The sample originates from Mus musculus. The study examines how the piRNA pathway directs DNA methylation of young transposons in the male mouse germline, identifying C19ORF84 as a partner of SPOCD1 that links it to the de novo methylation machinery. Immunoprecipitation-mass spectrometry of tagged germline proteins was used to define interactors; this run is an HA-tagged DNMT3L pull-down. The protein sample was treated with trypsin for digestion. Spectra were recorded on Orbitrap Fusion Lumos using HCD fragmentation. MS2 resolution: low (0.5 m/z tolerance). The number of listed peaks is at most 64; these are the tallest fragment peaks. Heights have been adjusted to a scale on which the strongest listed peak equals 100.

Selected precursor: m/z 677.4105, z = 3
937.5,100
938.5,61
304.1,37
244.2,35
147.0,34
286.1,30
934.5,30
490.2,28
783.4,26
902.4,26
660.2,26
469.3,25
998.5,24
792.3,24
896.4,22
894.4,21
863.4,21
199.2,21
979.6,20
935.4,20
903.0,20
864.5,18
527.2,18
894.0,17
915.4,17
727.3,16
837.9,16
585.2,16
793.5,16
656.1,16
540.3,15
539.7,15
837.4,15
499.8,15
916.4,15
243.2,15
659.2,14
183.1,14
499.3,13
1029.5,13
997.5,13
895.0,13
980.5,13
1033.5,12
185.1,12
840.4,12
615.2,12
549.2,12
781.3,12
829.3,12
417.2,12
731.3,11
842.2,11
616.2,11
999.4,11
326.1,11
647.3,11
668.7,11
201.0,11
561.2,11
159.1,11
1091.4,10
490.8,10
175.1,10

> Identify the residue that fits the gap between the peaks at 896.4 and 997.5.
The residue mass of threonine (T) is 101.0, which matches the gap of 101.1.

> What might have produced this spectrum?
KGLINTGVLTVAAGQHLLPK - 0.99

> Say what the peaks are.
m/z 147.0: y1
m/z 244.2: y2
m/z 304.1: y5++
m/z 490.2: b10-H2O++
m/z 499.8: b10++
m/z 783.4: b8
m/z 792.3: y7
m/z 837.9: b17++
m/z 863.4: y8
m/z 894.4: b18++
m/z 896.4: b9
m/z 934.5: y9
m/z 935.4: y9 isotope
m/z 979.6: b10-H2O
m/z 980.5: b10-H2O isotope
m/z 997.5: b10
m/z 1033.5: y10